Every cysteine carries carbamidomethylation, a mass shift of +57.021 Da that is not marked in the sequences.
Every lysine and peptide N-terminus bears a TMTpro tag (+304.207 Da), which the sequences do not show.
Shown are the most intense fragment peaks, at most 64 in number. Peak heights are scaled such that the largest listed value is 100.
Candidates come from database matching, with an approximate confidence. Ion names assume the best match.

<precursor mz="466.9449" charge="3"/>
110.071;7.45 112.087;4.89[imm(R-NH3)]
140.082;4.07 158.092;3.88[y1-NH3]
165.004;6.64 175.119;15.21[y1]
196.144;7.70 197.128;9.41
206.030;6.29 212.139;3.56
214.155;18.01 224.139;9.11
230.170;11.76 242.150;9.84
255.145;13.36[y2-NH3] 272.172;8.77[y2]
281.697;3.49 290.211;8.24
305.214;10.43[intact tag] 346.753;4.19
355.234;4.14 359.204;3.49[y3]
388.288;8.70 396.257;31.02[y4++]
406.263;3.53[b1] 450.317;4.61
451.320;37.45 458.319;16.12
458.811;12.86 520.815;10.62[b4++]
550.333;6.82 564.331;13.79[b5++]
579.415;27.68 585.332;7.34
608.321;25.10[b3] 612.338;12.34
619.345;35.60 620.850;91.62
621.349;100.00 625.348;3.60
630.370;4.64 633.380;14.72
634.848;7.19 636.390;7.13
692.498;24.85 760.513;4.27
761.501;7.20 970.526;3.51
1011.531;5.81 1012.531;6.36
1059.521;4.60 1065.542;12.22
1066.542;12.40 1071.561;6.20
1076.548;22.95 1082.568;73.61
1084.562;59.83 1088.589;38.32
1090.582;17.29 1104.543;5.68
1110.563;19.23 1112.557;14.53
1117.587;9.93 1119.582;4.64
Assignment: TSDKSPR
P(correct): 90%
PTMs: only the fixed ones
Precursor mass error: +0.4 ppm
Matched intensity: 14%
Protein: Synaptophysin-like protein 2 (Sypl2, O89104)
Organism: Mus musculus
Measured neutral mass: 1397.813 Da
Residues the ladder does not order: S2-D3

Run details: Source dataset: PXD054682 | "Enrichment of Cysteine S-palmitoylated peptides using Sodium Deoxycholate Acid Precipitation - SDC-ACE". Species listed for the study: Acyrthosiphon pisum and Mus musculus. Experimental condition: material: tissue membrane protein fraction (pooled TMT mix of six tissues); tmt channels: kidney, heart, brain, liver, brown adipose tissue, white adipose tissue (2 replicates each), tissue mixture; extract: SDC-ACE enriched de-palmitoylated peptides; method: TMTpro labelling, high pH RP fractionation, Orbitrap Exploris 480, HCD; fraction: high pH fraction 04. Protein digestion was performed with trypsin. Fragmentation | HCD.